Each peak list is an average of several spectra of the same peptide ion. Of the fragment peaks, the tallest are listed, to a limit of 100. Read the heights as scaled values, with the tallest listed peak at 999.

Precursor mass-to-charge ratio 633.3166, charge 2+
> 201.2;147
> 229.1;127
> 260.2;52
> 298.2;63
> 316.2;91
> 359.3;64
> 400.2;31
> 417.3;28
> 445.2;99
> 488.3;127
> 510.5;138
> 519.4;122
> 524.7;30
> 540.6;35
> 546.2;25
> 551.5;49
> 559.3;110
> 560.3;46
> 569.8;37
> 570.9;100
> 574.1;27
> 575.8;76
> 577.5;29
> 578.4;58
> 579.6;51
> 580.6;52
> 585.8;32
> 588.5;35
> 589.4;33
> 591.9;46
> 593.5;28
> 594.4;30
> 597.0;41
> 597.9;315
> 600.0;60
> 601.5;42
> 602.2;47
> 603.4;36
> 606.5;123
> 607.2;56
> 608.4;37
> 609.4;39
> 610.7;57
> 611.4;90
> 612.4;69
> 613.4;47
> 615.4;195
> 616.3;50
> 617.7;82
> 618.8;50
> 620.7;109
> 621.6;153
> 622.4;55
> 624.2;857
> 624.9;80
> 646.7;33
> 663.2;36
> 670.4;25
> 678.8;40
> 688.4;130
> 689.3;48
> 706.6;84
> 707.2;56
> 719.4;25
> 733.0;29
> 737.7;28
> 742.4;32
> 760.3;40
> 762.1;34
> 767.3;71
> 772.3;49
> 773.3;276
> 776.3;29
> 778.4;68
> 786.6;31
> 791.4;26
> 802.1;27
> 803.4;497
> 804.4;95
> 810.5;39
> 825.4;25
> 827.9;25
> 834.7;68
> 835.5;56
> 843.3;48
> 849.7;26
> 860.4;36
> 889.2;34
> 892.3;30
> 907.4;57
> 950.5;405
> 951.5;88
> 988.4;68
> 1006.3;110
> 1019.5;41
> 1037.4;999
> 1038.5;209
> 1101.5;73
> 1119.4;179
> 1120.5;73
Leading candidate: DLSFDEAEVLK
Probability: 0.99
Elemental formula: C56H88N12O21
Calculated monoisotopic mass: 1264.6187 Da
From protein: La protein homolog (sla1, P87058)
Position in protein: 59-69
Residues the ladder does not order: D1-L2
Matched peaks: a2 at 201.2 | b2 at 229.1 | y2 at 260.2 | b3-H2O at 298.2 | b3 at 316.2 | y3 at 359.3 | b4-H2O at 445.2 | y4 at 488.3 | y9^2 at 519.4 | y5 at 559.3 | parent-H2O^2 at 624.2 | y6-H2O at 670.4 | y6 at 688.4 | b6 at 707.2 | b7-H2O at 760.3 | b7 at 778.4 | y7 at 803.4 | y7 isotope at 804.4 | b8 at 907.4 | y8 at 950.5 | y8 isotope at 951.5 | b9-H2O at 988.4 | b9 at 1006.3 | y9-H2O at 1019.5 | y9 at 1037.4 | y9 isotope at 1038.5 | b10-H2O at 1101.5 | b10 at 1119.4 | b10 isotope at 1120.5

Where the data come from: This sample is of Schizosaccharomyces pombe origin. Fragmented using CID. The fragment scans are low resolution (about ±0.5 m/z).